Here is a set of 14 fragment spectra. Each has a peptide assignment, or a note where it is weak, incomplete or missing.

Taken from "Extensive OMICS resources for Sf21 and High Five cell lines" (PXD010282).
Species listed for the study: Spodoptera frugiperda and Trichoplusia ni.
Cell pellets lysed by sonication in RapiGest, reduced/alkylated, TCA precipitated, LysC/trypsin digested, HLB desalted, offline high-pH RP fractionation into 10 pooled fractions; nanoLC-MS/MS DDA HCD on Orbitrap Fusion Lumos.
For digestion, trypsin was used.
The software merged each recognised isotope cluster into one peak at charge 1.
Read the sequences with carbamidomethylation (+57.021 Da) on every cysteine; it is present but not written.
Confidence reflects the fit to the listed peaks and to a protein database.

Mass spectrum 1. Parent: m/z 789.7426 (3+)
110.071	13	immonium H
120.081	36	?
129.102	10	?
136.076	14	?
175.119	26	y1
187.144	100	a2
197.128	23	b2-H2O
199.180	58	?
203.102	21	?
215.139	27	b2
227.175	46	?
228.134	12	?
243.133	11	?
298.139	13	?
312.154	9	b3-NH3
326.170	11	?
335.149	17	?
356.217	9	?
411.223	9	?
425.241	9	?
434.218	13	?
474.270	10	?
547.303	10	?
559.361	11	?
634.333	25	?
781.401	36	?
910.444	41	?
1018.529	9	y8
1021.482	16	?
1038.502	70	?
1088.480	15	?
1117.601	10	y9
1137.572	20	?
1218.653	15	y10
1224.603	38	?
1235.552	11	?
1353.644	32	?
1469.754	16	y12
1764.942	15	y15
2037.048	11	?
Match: TLNGDTPVVNHTVSQLLCIER isolated at M+1, fairly confident
Elemental formula: C100H168N30O34S
Explained intensity: 29%
Bonds covered: 7 of 20
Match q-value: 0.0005
Measured neutral mass: 2366.206 Da (M+1 peak)

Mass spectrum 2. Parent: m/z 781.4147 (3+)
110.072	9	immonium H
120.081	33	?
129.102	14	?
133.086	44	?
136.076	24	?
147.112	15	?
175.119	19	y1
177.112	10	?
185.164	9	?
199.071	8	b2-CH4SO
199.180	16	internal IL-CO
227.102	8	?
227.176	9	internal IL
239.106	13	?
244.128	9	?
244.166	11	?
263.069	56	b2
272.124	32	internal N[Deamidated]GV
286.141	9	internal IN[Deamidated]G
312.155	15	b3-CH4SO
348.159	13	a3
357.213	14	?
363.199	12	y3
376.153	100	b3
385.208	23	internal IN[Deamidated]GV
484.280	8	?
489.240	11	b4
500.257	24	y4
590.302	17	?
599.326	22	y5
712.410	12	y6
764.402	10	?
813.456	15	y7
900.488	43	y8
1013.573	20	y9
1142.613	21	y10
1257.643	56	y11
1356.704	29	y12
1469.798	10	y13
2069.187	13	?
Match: M[Oxidation]DILIN[Deamidated]GVLVDELSTIVHTSR, fairly confident
Elemental formula: C101H172N26O35S
Explained intensity: 70%
Bonds covered: 15 of 20
Measured neutral mass: 2341.222 Da

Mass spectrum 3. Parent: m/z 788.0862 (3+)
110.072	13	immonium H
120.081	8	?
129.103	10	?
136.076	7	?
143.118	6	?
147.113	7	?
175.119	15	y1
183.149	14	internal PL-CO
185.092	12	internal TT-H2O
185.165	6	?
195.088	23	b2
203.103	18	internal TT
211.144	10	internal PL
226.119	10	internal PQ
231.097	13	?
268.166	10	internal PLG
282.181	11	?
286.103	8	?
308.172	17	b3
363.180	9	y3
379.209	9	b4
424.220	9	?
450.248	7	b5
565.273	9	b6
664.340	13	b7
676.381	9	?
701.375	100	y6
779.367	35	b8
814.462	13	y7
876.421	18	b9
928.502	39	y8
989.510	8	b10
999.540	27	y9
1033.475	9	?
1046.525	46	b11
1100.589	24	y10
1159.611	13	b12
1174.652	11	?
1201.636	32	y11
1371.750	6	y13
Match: GHLAADVDPLGITTANLPQLGMR isolated at M+2, confident
Elemental formula: C102H170N30O32S
Explained intensity: 83%
Bonds covered: 18 of 22
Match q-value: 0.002
Measured neutral mass: 2361.237 Da (M+2 peak)

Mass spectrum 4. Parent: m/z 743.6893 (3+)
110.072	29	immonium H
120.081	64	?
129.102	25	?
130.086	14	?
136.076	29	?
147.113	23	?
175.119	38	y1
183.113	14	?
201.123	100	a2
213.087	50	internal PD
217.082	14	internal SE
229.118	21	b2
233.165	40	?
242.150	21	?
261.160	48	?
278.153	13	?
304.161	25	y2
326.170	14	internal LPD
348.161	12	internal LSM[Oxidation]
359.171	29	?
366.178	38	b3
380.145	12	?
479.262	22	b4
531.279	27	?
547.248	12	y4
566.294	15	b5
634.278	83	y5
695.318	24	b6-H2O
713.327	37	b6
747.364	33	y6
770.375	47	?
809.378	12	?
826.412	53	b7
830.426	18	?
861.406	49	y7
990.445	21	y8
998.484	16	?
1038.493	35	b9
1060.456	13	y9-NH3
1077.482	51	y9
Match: DIHLSM[Oxidation]LPDLSENLSNEER isolated at M+1, confident
Elemental formula: C92H150N26O36S
Explained intensity: 64%
Bonds covered: 15 of 18
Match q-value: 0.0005
Measured neutral mass: 2228.046 Da (M+1 peak)

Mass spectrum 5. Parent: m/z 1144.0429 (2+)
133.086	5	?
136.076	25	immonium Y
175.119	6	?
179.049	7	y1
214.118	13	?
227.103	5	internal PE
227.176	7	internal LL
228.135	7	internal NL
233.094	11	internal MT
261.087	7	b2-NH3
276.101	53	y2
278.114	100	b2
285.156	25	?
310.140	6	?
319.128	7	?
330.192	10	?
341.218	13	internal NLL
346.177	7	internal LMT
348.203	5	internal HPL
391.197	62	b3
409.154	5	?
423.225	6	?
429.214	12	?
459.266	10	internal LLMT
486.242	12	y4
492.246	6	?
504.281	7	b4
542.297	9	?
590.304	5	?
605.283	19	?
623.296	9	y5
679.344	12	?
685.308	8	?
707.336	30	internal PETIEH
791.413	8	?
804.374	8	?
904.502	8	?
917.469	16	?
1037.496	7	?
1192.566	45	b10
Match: YNLLMTMLDPETIEHPLPC, fairly confident
Elemental formula: C101H159N23O31S3
Explained intensity: 68%
Bonds covered: 8 of 18
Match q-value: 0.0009
Measured neutral mass: 2286.071 Da
Specificity: one end was not made by the enzyme

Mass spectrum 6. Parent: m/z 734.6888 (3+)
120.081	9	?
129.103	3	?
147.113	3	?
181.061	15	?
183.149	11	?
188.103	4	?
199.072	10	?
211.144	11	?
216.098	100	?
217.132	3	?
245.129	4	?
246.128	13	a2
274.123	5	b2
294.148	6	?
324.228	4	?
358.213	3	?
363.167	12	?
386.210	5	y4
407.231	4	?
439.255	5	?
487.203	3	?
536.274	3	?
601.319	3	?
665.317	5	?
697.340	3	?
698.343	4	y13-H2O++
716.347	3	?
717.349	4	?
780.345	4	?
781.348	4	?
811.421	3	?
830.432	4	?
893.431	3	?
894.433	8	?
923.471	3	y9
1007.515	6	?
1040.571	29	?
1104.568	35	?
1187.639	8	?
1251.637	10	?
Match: CLLTN[Deamidated]GEYDLVLHDATPGGR, tentative
Measured neutral mass: 2201.045 Da

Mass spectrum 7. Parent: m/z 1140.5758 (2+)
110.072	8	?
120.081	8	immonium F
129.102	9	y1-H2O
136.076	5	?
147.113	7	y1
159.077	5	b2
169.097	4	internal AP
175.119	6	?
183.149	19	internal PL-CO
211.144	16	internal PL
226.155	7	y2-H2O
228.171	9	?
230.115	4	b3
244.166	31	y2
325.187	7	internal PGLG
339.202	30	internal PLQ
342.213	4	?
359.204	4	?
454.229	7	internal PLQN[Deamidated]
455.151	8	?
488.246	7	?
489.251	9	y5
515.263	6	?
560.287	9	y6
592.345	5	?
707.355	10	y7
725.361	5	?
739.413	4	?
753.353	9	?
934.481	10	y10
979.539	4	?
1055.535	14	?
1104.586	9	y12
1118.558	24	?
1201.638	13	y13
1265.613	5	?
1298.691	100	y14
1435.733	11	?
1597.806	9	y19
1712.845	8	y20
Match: SAAPLQN[Deamidated]GGGGAPPGLGGLFAGGMPK, fairly confident
Elemental formula: C100H158N28O31S
Explained intensity: 70%
Bonds covered: 13 of 25
Measured neutral mass: 2279.137 Da

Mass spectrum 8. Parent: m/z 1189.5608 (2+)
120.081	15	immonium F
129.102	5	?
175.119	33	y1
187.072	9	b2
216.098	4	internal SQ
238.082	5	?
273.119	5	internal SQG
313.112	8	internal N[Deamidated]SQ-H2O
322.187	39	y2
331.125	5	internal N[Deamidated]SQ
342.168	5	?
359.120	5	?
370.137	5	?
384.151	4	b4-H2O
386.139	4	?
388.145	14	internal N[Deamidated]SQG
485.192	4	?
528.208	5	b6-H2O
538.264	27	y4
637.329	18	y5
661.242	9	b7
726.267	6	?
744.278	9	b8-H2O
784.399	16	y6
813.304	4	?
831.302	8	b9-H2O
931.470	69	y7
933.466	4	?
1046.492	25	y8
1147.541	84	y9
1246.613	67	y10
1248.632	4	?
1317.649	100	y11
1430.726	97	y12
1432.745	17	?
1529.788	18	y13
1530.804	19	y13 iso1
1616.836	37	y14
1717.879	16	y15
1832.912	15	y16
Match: AN[Deamidated]SQGSDTSVLAVTDFFVSEFR, leaning or ANSQ[Deamidated]GSDTSVLAVTDFFVSEFR, doubtful
Measured neutral mass: 2377.107 Da

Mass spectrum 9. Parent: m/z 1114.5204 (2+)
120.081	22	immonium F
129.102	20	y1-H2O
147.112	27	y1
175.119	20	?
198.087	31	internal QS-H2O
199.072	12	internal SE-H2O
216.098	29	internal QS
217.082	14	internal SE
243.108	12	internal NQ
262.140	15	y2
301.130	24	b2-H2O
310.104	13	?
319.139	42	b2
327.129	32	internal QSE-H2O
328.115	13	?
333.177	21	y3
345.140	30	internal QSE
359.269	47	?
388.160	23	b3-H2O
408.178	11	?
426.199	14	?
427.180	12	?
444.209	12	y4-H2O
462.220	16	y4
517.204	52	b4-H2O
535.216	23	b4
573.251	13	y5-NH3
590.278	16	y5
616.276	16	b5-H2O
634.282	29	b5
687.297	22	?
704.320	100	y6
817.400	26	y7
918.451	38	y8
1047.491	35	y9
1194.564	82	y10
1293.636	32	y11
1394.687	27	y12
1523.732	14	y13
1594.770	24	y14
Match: W[Trp->Kynurenin]QSEVAETVFETINQEADK, fairly confident
Elemental formula: C96H146N24O37
Explained intensity: 86%
Bonds covered: 16 of 18
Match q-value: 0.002
Measured neutral mass: 2227.026 Da

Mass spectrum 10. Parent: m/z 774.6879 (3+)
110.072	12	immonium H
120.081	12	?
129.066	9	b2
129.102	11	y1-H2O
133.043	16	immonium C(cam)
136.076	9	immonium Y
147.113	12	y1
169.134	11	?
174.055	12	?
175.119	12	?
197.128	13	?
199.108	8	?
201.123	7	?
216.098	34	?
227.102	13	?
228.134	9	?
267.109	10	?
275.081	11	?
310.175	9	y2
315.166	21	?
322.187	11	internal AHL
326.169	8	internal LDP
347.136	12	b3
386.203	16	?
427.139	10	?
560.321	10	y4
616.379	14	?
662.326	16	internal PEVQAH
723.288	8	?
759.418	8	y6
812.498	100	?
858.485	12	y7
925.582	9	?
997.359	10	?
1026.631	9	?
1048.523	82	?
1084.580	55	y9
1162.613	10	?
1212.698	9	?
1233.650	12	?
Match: GAW[Dioxidation]M[Oxidation]ELCNLDPEVQAHLYK, tentative
Measured neutral mass: 2321.042 Da

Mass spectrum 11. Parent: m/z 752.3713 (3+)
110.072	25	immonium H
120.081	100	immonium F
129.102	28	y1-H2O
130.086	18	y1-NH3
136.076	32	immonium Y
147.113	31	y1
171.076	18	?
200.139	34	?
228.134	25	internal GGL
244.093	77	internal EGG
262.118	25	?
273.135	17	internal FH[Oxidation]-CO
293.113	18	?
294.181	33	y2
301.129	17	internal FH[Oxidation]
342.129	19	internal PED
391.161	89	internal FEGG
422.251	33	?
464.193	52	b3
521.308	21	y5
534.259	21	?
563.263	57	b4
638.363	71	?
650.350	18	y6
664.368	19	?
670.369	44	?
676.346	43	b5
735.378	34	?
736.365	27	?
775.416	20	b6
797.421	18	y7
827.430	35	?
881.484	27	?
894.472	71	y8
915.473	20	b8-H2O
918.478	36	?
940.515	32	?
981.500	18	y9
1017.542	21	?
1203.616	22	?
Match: YFH[Oxidation]VIVTGPEDSPFEGGLFK, leaning
Measured neutral mass: 2254.092 Da

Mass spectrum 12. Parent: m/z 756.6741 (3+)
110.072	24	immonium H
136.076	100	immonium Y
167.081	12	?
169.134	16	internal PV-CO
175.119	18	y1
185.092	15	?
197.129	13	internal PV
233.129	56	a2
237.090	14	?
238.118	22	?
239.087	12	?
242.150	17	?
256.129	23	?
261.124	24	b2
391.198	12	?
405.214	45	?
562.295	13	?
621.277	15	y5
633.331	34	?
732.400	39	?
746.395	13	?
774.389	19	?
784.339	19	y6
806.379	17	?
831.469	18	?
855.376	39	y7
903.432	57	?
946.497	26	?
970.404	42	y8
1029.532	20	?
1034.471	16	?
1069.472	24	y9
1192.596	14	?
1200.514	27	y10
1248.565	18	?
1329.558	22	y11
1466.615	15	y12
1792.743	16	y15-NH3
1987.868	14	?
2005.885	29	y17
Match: YPPVQNTHEMVDAYNMNSR isolated at M+2, confident
Elemental formula: C96H144N28O32S2
Explained intensity: 50%
Bonds covered: 10 of 18
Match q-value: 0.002
Measured neutral mass: 2267.000 Da (M+2 peak)

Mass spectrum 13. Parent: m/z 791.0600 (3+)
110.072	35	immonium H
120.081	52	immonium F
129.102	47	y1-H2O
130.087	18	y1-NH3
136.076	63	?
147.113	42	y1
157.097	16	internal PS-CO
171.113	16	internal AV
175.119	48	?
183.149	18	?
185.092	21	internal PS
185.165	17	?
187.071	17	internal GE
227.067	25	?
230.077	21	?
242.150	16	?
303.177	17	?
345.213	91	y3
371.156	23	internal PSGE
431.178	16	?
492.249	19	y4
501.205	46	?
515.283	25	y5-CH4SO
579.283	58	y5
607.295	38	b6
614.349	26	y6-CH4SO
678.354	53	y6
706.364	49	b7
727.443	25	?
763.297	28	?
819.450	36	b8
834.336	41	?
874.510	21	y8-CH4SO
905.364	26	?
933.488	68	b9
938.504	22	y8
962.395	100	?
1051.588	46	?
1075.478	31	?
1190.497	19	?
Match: GNNLHAVINPSGEEFLVSM[Oxidation]PTK isolated at M+1, fairly confident
Elemental formula: C103H164N28O34S
Explained intensity: 57%
Bonds covered: 10 of 21
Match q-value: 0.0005
Measured neutral mass: 2370.158 Da (M+1 peak)

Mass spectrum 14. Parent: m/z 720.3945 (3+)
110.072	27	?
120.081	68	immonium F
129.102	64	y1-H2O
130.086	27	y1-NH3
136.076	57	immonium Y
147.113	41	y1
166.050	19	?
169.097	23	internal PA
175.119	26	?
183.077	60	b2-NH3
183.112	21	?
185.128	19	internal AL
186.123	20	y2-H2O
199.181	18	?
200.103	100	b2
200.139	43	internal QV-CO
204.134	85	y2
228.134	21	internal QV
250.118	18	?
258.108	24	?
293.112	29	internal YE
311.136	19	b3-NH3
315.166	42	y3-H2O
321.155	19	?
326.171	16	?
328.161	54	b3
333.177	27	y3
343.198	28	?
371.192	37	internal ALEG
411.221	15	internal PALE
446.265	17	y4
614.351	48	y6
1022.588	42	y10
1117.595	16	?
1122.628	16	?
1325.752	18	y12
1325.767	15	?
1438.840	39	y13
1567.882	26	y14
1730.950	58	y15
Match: AQQVYEIFRPPTLPALEGK isolated at M+2, confident
Elemental formula: C100H157N25O28
Explained intensity: 81%
Bonds covered: 12 of 18
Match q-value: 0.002
Measured neutral mass: 2158.162 Da (M+2 peak)